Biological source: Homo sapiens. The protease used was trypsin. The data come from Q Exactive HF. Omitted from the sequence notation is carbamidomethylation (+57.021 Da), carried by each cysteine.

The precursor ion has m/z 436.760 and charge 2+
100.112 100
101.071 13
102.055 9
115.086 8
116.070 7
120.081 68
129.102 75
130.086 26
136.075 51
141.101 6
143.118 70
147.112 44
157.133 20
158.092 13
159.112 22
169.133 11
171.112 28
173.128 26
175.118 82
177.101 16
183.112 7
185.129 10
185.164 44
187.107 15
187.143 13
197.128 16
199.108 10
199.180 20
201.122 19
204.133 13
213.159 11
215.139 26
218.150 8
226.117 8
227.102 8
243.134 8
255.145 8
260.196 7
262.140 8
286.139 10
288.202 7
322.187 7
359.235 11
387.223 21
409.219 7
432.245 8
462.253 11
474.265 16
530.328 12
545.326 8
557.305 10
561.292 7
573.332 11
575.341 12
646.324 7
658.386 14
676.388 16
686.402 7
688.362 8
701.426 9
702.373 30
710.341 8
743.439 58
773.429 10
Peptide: VPTISIN[Deamidated]K
Match probability: 90%
Molecular formula: C39H69N9O13
Explained intensity: 21%
Observed mass: 871.505 Da
Residues whose order the peaks leave open: S5-I6
Peak labels: 129.102: y1-H2O; 130.086: y1-NH3; 147.112: y1; 169.133: a2; 197.128: b2; 262.140: y2; 387.223: y7²⁺; 462.253: y4; 575.341: y5; 658.386: y6-H2O; 676.388: y6; 773.429: y7